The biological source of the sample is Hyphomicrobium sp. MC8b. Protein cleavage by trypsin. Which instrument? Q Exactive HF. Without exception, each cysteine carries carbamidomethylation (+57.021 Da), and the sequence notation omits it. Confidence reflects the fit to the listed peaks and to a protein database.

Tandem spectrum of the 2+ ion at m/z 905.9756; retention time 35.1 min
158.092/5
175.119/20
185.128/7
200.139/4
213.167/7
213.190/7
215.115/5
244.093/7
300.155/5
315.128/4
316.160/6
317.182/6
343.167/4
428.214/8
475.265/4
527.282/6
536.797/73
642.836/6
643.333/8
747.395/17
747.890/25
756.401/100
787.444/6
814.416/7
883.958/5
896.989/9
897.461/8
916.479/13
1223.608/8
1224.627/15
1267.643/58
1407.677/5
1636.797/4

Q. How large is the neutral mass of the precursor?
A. The expression (m/z − 1.00728) × 2 evaluates to 1809.937 Da.

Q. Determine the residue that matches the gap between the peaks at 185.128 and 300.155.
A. Difference 115.027, in line with aspartate (D) (residue mass 115.027).

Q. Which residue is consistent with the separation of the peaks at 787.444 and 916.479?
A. Gap: 129.035 | Match: glutamate (E) | Residue mass: 129.043

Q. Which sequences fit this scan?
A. LADQVPDREQALAATGR - 99%

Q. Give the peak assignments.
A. y14++ at 756.401, y10++ at 536.797, y12-NH3 at 1267.643, y14-NH3++ at 747.890, y1 at 175.119, y14-H2O++ at 747.395, y9 at 916.479, b4 at 428.214, b11 at 1223.608, y12++ iso1 at 643.333, p-NH3++ at 897.461, b2 at 185.128, internal-DQ at 244.093, b5 at 527.282, y12++ at 642.836, y8 at 787.444, y3-NH3 at 316.160, b3 at 300.155, y1-NH3 at 158.092, y2-NH3 at 215.115, y5 at 475.265, internal-ADQ at 315.128

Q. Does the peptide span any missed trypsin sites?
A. Yes: after R8 (1 in all).

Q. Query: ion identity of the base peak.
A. The ion y14++ gives the peak at m/z 756.401; it corresponds to the last 14 residues (QVPDREQALAATGR), charge 2+.